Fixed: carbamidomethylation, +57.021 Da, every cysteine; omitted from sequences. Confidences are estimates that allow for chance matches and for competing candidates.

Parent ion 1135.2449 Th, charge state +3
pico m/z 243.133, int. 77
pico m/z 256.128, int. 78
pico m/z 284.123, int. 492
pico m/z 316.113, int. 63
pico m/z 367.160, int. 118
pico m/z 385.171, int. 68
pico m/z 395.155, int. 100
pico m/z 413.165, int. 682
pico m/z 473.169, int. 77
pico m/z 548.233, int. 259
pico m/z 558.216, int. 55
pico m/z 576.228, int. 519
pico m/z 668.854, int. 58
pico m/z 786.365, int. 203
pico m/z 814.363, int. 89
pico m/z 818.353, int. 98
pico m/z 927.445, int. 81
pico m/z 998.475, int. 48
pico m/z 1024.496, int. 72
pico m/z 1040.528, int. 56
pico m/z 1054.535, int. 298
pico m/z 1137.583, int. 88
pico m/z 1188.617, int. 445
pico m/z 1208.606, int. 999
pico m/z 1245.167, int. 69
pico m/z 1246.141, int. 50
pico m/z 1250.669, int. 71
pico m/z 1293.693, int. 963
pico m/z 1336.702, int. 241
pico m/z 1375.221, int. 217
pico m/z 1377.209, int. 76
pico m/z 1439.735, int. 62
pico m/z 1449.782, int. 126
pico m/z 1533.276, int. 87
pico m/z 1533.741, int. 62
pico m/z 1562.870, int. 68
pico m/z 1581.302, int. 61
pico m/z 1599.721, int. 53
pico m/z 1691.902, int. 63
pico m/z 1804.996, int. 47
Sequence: ELPGEEYPLPMEDVLELLKPLSNVCSLYR (confidence 99%)
Monoisotopic mass: 3402.7091 Da | Error: +1.1 ppm | Explained intensity: 78% | Bond coverage: 13 of 28 | Source protein: Serine-protein kinase ATM (ATM, Q13315) | Protein positions: 953-981 | Protein's organism: Homo sapiens | Order not fixed by the main ion series: E1-L2, P3-E5, P10-V14, P20-L21, S22-R29
Annotated peaks:
ion	m/z
b(2)	243.13
int(PGE)	284.12
int(GEE)	316.11
int(PGEE)	413.17
int(PMED)	473.17
int(PGEEY)	576.23
y(11)^2	668.85
b(7)	818.35
y(8)	998.48
y(27)^3	1054.54
y(20)^2	1188.62
y(10)	1208.61
y(21)^2	1245.17
y(22)^2	1293.69
y(11)	1336.70
y(23)^2	1375.22
y(24)^2	1439.74
y(12)	1449.78
y(13)	1562.87
y(27)^2	1581.30
b(14)	1599.72
y(14)	1691.90
y(15)	1805.00

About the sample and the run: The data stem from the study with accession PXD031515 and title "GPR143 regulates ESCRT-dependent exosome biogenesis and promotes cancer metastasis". Origin (species): Homo sapiens. Which instrument? Q Exactive.